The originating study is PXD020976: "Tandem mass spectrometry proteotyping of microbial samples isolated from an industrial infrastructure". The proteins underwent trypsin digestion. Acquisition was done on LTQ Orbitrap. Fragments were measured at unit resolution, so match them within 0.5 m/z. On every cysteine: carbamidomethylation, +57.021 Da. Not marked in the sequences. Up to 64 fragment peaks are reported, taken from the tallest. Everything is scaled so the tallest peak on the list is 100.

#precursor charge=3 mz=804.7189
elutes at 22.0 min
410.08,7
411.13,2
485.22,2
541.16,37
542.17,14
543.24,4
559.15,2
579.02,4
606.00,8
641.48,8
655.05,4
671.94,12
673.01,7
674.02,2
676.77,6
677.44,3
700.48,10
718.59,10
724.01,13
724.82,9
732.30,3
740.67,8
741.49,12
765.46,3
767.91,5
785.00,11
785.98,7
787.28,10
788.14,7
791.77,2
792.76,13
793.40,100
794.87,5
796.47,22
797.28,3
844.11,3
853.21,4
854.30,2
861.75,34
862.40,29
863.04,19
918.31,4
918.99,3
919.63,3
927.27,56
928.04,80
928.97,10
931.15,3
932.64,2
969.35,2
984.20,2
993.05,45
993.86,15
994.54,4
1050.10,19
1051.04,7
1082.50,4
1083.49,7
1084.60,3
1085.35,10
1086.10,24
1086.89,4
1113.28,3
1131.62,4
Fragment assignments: y16++ at 927.27 | y17++ at 993.05 | b5-H2O at 541.16 | y15++ at 861.75 | y14-H2O++ at 796.47 | y18++ at 1050.10 | b5-H2O iso1 at 542.17 | y19++ at 1085.35 | y18+++ at 700.48 | y11++ at 641.48 | y10++ at 606.00 | b10 at 1131.62 | y9 at 1082.50 | b5 at 559.15 | y8 at 969.35
Candidate: ELANMMLEQAAQIDEYKDTAK
Confidence in the match: firm, 99%
Molecular formula: C102H166N26O37S2
Theoretical neutral mass: 2411.1349 Da
Bond coverage: 9 of 20
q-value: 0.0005
Precursor neutral mass: 2411.135 Da
Residues whose order the peaks leave open: E1-L2, L7-A10, D14-K21